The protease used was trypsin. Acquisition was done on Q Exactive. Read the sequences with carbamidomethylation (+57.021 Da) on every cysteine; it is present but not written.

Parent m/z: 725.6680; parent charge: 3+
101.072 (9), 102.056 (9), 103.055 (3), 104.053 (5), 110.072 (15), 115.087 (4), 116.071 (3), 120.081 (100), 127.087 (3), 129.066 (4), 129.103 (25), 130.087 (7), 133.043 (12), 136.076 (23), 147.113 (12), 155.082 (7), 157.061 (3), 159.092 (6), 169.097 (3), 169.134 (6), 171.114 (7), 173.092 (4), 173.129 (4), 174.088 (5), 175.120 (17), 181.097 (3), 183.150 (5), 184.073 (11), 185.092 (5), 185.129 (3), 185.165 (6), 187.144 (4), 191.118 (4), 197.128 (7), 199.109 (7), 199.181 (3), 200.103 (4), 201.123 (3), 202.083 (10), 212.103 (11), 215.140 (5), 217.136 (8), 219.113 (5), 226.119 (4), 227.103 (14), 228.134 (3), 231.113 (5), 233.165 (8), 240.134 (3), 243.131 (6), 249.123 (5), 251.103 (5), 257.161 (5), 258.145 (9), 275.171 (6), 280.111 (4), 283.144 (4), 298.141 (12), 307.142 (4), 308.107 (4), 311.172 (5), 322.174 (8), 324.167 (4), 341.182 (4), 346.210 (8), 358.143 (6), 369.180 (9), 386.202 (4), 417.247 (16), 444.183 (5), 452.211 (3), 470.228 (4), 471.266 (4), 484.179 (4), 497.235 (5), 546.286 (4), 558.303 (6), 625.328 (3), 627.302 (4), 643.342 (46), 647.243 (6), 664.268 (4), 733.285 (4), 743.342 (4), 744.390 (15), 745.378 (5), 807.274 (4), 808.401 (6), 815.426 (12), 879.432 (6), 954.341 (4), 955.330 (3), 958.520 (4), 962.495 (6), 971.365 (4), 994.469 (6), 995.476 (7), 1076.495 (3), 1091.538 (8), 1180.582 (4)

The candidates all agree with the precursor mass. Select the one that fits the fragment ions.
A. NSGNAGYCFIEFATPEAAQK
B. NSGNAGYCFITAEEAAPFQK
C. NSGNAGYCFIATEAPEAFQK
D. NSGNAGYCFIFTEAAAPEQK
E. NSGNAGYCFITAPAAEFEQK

A fits best. Matches (b and y ions) = 15 for A, 7 for B, 7 for C, 9 for D and 7 for E.

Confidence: 0.99
Peak identities:
y1	147.113
y2	275.171
y3	346.210
y4	417.247
y5	546.286
y6	643.342
y6^2	322.174
y7	744.390
y8	815.426
y9	962.495
y10	1091.538
b2	202.083
b5	444.183
b7	664.268
b9	971.365
y1-18	129.103
y1-17	130.087
y2-18	257.161
y2-17	258.145
y6-18	625.328
b2-18	184.073
b6-17	484.179
b7-17	647.243
b8-17	807.274
b9-17	954.341
a2	174.088
AG internal	129.066
AT-18 internal	155.082
TP-28 internal	171.114
AT internal	173.092
TP-18 internal	181.097
FA-28 internal	191.118
TP internal	199.109
AQ internal	200.103
FA internal	219.113
PE internal	227.103
CF-28 internal	280.111
PEA internal	298.141
CF internal	308.107
PEAA internal	369.180
PEAAQ internal	497.235
Q immonium	101.072
E immonium	102.056
F immonium	120.081
C(cam) immonium	133.043
Y immonium	136.076